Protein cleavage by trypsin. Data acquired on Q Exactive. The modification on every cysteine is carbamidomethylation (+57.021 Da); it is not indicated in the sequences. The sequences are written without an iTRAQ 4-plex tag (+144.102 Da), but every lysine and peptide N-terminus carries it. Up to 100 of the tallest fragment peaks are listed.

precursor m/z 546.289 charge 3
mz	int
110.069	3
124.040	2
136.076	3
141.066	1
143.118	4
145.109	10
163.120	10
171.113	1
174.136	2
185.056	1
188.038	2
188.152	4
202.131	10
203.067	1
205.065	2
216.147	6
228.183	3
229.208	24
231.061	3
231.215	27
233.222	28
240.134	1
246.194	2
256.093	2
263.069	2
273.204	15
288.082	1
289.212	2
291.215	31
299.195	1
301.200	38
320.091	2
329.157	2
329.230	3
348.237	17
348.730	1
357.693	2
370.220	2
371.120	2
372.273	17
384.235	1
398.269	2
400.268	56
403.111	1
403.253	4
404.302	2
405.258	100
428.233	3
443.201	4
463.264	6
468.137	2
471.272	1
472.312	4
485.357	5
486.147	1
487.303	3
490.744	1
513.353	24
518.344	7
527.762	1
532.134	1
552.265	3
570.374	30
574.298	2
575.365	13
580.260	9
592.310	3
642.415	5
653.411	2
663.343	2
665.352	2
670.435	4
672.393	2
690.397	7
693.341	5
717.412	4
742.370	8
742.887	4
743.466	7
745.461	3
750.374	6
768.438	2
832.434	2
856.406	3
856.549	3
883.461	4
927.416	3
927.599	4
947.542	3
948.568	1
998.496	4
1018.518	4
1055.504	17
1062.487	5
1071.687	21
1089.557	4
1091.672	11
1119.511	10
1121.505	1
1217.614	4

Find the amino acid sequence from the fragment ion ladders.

Precursor m/z 546.289, charge 3+, neutral mass 1635.845 Da.

The y series goes from the C-terminus, and its starting value is water plus a proton (19.018):
y1 291.215: +272.197 = K(+144.10)
y2 348.237: +57.022 = G
y3 405.258: +57.021 = G
y4 518.344: +113.086 = L/I
y5 575.365: +57.021 = G
y6 690.397: +115.032 = D
Delta mass, final y ion to intact peptide (MH+): 946.46 = a gap of unknown composition

The b series goes from the N-terminus, and its starting value is a proton (1.007):
b1 202.131: +201.124 = G with the terminal +144.10
b2 301.200: +99.069 = V
b3 400.268: +99.068 = V
b4 513.353: +113.085 = L/I
b5 570.374: +57.021 = G
b6 717.412: +147.038 = M(+15.99)
b7 832.434: +115.022 = D
b9 1062.487: +230.053 = maybe D + D
b10 1119.511: +57.024 = G

Across the two ladders, b 832.434 to the complement of y 690.397: 115.03 = D

Matched to GVVLGM[Oxidation]DDDGIGGK, 1635.838 Da calc. Note that the steps do not separate L from I.

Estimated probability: 99%
Fragment assignments:
| m/z | ion |
|---|---|
| 291.215 | y1 +K |
| 348.237 | y2 +G |
| 405.258 | y3 +G |
| 518.344 | y4 +I |
| 575.365 | y5 +G |
| 690.397 | y6 +D |
| 202.131 | b1 +G |
| 301.200 | b2 +V |
| 400.268 | b3 +V |
| 513.353 | b4 +L |
| 570.374 | b5 +G |
| 717.412 | b6 +M[Oxidation] |
| 832.434 | b7 +D |
| 1062.487 | b9 +DD |
| 1119.511 | b10 +G |
| 653.411 | b6-64 |
| 768.438 | b7-64 |
| 883.461 | b8-64 |
| 998.496 | b9-64 |
| 174.136 | a1 |
| 273.204 | a2 |
| 372.273 | a3 |
| 485.357 | a4 |
| 143.118 | LG-28 internal |
| 171.113 | LG internal |
| 203.067 | DD-28 internal |
| 205.065 | GM[Oxidation] internal |
| 231.061 | DD internal |
| 263.069 | M[Oxidation]D internal |
| 288.082 | DDG internal |
| 320.091 | GM[Oxidation]D internal |
| 403.111 | DDDG internal |
| 145.109 | whole tag |